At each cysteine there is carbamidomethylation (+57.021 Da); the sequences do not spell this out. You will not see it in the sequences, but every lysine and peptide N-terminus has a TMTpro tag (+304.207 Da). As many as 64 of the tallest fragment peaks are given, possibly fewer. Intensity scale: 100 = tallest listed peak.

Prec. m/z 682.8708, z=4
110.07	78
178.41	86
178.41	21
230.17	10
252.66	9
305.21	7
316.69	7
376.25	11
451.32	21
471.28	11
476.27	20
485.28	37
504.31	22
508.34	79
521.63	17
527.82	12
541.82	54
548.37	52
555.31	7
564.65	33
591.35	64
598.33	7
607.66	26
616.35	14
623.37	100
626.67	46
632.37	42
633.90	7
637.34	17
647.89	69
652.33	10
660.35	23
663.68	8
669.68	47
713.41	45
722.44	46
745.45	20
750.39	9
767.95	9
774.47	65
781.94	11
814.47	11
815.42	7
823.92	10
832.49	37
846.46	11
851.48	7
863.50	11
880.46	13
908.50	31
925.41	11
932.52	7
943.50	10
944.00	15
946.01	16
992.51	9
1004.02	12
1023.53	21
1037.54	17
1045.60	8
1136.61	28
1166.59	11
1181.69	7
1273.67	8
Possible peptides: {"AQQISHLVIMHEEGEVDGK": 0.99}
Formula: C106[13C]14H196N28[15N]4O37S
Monoisotopic mass: 2727.4511 Da
Cleavages seen: 18 of 18
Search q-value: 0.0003
Taxon: Homo sapiens
Neutral mass: 2727.454 Da
Cleavage: one end was not made by the enzyme
Residues whose order the peaks leave open: none
Interpreted peaks: y1 (451.32) | y2 (508.34) | y3 (623.37) | y4 (722.44) | y5 (851.48) | y6 (908.50) | y7 (1037.54) | y8 (1166.59) | y9++ (652.33) | y12++ (823.92) | y13++ (880.46) | y15++ (992.51) | b1 (376.25) | b2 (504.31) | b3 (632.37) | b4 (745.45) | b5 (832.49) | b6++ (485.28) | b7++ (541.82) | b8 (1181.69) | b8++ (591.35) | b9++ (647.89) | b10++ (713.41) | b11++ (781.94) | b11+++ (521.63) | b12++ (846.46) | b12+++ (564.65) | b13+++ (607.66) | b14+++ (626.67) | b15++ (1004.02) | b15+++ (669.68) | b5-H2O (814.47) | b6-H2O++ (476.27) | immonium H (110.07) | intact tag (305.21)

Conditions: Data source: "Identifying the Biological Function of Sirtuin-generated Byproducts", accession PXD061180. Species sampled: Homo sapiens. Conditions of this sample: strain: HCT116; material: cell lysate; extract: soluble fraction after 48-58 °C heat gradient; multiplexed treatments: water control, O-acetyl-ADP-ribose, ADP-ribose, nicotinamide, NAD, AMP (1 mM each). The protease used was trypsin. MS/MS on Orbitrap Fusion Lumos, fragmentation by HCD.